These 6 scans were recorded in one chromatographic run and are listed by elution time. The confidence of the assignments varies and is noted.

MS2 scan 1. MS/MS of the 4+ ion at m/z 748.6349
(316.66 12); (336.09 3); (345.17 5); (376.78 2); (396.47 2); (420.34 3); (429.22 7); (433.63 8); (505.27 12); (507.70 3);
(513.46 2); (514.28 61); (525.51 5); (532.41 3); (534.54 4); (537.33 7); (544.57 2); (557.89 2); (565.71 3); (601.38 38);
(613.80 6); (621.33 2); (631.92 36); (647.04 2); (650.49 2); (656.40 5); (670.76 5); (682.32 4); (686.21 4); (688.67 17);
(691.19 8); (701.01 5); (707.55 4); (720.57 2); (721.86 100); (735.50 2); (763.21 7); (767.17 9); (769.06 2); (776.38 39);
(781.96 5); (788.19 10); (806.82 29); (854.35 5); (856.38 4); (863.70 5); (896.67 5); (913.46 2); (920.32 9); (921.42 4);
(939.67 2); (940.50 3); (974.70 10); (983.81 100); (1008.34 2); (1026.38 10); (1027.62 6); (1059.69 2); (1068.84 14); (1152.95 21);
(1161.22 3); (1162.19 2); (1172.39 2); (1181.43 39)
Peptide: [TMT6plex]-GDRGETGAVGAP[Oxidation]GAP[Oxidation]GPP[Oxidation]GSP[Oxidation]GPAGPTGK[TMT6plex]
Chance of being right: 55%
Next best: none in contention
Explained peaks:
721.86,b14++
983.81,b20++
514.28,y9++
1181.43,b25++
776.38,y15++
806.82,b16++
1152.95,b24++
688.67,y5
1068.84,b22++
316.66,y4++
974.70,b20-H2O++
767.17,y15-H2O++
691.19,y13++
433.63,y2
534.54,y3

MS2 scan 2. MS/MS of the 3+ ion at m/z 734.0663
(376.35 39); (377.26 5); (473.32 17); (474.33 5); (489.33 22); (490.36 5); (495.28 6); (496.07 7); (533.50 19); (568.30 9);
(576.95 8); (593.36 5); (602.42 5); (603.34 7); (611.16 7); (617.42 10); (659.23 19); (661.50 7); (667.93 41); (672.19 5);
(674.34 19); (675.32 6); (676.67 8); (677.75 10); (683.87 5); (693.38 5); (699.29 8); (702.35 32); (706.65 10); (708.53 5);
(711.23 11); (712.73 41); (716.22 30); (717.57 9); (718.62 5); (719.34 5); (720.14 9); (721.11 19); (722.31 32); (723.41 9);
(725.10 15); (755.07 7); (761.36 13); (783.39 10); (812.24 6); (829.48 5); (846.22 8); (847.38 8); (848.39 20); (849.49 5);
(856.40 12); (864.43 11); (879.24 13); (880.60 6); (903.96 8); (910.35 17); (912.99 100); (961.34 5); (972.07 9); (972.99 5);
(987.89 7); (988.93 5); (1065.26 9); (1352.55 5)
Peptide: [TMT6plex]-YSLQSAN[Deamidated]ASSLSSGQLK[TMT6plex]
Chance of being right: 65%
Next best: [TMT6plex]-YSLQ[Deamidated]SANASSLSSGQLK[TMT6plex] (25%)
Positional isomers that this scan does not fully resolve.
Explained peaks for the first candidate:
912.99,b16++
667.93,b11-H2O++
376.35,y1
489.33,y2
848.39,y6
721.11,b4
674.34,y4
533.50,b8++
879.24,b6
761.36,y5
856.40,b15++
711.23,b12-H2O++
617.42,y3
783.39,b14-H2O++
1065.26,b8
720.14,b12++
568.30,y9++
576.95,b9++
903.96,b16-H2O++
676.67,b11++
611.16,b10-H2O++
661.50,y11++
675.32,y4 13C
490.36,y2 13C
377.26,y1 13C
849.49,y6 13C
1352.55,b11
961.34,y7
593.36,b3

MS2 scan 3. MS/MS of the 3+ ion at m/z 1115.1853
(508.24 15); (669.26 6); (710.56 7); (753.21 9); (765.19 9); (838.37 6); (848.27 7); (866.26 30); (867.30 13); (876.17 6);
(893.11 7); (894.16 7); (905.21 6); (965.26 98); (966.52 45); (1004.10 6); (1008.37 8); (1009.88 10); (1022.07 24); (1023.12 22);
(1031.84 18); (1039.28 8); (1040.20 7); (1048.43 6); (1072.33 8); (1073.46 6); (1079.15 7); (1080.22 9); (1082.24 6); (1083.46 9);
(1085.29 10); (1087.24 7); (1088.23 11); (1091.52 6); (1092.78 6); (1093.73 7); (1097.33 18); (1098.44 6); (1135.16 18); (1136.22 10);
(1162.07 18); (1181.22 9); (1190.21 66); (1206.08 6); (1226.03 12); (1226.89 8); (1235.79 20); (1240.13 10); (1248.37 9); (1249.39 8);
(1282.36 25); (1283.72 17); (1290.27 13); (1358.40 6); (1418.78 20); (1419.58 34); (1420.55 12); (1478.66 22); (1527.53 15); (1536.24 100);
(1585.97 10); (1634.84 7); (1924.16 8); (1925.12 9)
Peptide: [TMT6plex]-YDGSTIVPGEQGAEYQHFIQ[Deamidated]QC[Carbamidomethyl]TDDVR
Chance of being right: 65%
Next best: [TMT6plex]-YDGSTIVPGEQGAEYQHFIQQ[Deamidated]C[Carbamidomethyl]TDDVR (25%)
Positional isomers that this scan does not fully resolve.
Explained peaks for the first candidate:
965.26,b7
1190.21,y20++
1419.58,y11
866.26,b6
1282.36,y10
1022.07,y8
1478.66,b24++
1418.78,y25++
1031.84,b17++
1135.16,y9
508.24,b2
1290.27,b21++
867.30,b6 13C
1226.03,b20++
1136.22,y9 13C
753.21,b5
1248.37,b10
765.19,y6
1039.28,y17-H2O++
1249.39,b10 13C
893.11,y7
848.27,b6-H2O
1048.43,y17++
1004.10,y8-H2O
876.17,y7-NH3
1358.40,b11-H2O

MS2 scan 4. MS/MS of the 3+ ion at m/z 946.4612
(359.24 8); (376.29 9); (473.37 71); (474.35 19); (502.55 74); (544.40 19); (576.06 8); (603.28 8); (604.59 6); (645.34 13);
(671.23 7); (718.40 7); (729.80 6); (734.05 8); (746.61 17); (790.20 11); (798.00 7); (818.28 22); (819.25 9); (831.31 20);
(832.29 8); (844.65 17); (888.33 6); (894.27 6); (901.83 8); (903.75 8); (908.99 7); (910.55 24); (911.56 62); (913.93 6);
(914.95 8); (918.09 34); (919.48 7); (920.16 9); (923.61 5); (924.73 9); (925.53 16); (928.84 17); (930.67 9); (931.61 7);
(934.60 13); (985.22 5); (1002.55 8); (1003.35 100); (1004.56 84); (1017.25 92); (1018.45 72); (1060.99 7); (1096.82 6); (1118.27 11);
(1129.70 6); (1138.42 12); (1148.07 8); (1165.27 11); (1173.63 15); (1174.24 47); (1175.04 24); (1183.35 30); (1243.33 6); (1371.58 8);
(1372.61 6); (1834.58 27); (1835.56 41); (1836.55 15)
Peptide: [TMT6plex]-EPFDLGEPEQSN[Deamidated]GGFPC[Carbamidomethyl]TTAPK[TMT6plex]
Chance of being right: 95%
Next best: none in contention
Explained peaks:
1003.35,y7
1017.25,b7
502.55,y7++
473.37,y2
1174.24,b20-H2O++
918.09,b15++
1183.35,b20++
1834.58,b15
831.31,b5
544.40,y3
474.35,y2 13C
844.65,b14++
746.61,y5
645.34,y4
1138.42,b19-H2O++
1118.27,y19++
376.29,y1
576.06,y8++
832.29,b5 13C
901.83,y15-H2O++
603.28,b3
1371.58,b10
734.05,y12++
798.00,y13++
718.40,b4
908.99,b15-H2O++
1060.99,y18++
888.33,b6
1096.82,b18++
1243.33,b9
729.80,b11++
1372.61,b10 13C

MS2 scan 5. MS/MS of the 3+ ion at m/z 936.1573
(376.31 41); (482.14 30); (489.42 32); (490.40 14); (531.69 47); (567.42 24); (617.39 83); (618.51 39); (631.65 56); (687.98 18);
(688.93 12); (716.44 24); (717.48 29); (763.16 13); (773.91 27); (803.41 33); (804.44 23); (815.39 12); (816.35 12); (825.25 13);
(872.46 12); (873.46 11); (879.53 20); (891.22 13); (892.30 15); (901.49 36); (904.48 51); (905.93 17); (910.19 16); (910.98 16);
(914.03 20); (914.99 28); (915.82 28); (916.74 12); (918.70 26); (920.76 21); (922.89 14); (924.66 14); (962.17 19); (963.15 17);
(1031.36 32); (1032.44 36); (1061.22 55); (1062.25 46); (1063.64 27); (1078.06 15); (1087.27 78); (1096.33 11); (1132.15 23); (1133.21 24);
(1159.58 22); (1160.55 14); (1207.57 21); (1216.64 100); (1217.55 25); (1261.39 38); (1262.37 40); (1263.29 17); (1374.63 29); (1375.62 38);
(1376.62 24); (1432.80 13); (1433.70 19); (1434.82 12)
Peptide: [TMT6plex]-MESADQAVAELN[Deamidated]GTQVESVQLK[TMT6plex]
Chance of being right: 45%
Next best: [TMT6plex]-MESADQ[Deamidated]AVAELNGTQVESVQLK[TMT6plex] (25%)
Positional isomers that this scan does not fully resolve.
Explained peaks for the first candidate:
617.39,y3
1061.22,b8
1062.25,b8 13C
376.31,y1
618.51,y3 13C
1261.39,b10
803.41,y5
489.42,y2
1031.36,y7
1374.63,b11
773.91,b13++ or y12++
716.44,y4
1159.58,y8 or b20++
879.53,b15-H2O++
962.17,b7
687.98,b11++
922.89,y15++
490.40,y2 13C
891.22,b6
1432.80,y11
763.16,b5
815.39,b14-H2O++

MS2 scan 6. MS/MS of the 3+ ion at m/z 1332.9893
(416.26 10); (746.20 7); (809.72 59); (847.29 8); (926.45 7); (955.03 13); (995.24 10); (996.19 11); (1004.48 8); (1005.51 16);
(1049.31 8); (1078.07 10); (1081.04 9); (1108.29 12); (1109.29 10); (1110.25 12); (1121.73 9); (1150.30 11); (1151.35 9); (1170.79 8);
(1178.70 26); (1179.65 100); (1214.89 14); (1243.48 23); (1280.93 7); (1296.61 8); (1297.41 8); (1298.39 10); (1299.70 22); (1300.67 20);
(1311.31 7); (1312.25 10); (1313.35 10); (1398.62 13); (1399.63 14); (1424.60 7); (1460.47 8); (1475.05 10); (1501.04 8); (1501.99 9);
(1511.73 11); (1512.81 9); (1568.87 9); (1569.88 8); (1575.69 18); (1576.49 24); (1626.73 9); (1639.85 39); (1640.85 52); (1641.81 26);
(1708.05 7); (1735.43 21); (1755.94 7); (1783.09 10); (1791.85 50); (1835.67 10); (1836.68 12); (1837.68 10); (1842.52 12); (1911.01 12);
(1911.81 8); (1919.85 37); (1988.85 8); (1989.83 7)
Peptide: [TMT6plex]-ADIGC[Carbamidomethyl]TPGSGK[TMT6plex]DYAGVFSDAGLTFTSSSGQQTAQR as its M+1 isotope
Chance of being right: 95%
Next best: none in contention
Explained peaks:
809.72,b12++
1639.85,y16
1243.48,b21++
1299.70,b22++
1575.69,y29++
1399.63,y13 13C
1214.89,b20++
1398.62,y13
955.03,b15++
1511.73,y14
1150.30,y11
1078.07,b17++
995.24,y19++
416.26,b2
1568.87,y15
1151.35,y11 13C
1121.73,b18++
1512.81,y14 13C
1004.48,b16++
847.29,b6
1569.88,y15 13C
1297.41,y12
1049.31,y10
1988.85,y19
746.20,b5
1989.83,y19 13C

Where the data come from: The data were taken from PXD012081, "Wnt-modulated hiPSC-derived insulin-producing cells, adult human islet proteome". Sample source (organism): Homo sapiens. Cells and islets lysed, FASP digestion, TMT 11-plex labelling, offline basic pH reversed-phase fractionation into 12 fractions; nanoLC (Accucore C18, 2.5 h gradient) on Orbitrap Fusion with multi-notch SPS-MS3 quantification. Experimental condition: run type: fraction series; material: hiPSC-derived pancreatic endocrine cells and adult pancreatic islets (mixed in TMT pool); extract: basic pH reversed-phase peptide fraction. The digesting enzyme was trypsin. Instrument and fragmentation method: Orbitrap Fusion, CID. Fragment tolerance: 0.5 m/z.